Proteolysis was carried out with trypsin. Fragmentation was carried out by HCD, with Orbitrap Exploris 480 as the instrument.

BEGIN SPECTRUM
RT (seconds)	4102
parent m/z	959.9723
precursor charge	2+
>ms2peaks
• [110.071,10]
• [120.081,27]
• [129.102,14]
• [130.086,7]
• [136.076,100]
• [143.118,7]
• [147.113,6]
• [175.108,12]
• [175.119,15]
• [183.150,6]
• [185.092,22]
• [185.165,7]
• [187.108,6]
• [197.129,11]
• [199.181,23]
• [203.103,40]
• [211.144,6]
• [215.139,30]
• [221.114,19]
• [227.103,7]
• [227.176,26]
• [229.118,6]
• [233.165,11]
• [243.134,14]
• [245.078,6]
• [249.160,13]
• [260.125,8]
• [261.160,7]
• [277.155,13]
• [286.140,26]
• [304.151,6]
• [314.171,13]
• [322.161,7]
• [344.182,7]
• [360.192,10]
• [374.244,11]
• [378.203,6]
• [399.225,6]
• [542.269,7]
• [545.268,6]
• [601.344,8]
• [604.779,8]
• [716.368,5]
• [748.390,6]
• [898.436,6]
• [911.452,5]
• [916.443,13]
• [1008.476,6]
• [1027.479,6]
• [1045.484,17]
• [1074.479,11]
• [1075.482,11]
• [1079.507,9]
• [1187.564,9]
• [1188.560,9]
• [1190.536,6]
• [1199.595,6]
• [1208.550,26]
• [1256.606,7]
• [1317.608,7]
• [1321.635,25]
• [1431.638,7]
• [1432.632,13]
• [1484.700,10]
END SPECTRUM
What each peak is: 221.114 = y2, 322.161 = y3, 243.134 = b2, 314.171 = b3, 916.443 = b8, 1045.484 = b9, 1208.550 = b10, 604.779 = b10^2, 1321.635 = b11, 1484.700 = b12, 203.103 = y2-H2O, 304.151 = y3-H2O, 898.436 = b8-H2O, 1027.479 = b9-H2O, 1190.536 = b10-H2O, 215.139 = a2, 229.118 = internal VE, 245.078 = internal ED, 249.160 = internal YL-CO, 277.155 = internal YL, 360.192 = internal YIT-H2O, 378.203 = internal YIT, 136.076 = imm Y
Sequence: ELAMEDKVEYLYITTT (0.99)
Chemical formula: C86H135N17O30S
Calculated monoisotopic mass: 1917.9281 Da
Precursor mass error: +1.0 ppm
Share of listed intensity explained: 49%
Backbone bonds with an ion: 9 of 15
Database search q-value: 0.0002
Stretches of unproven order: E1-L2, M4-V8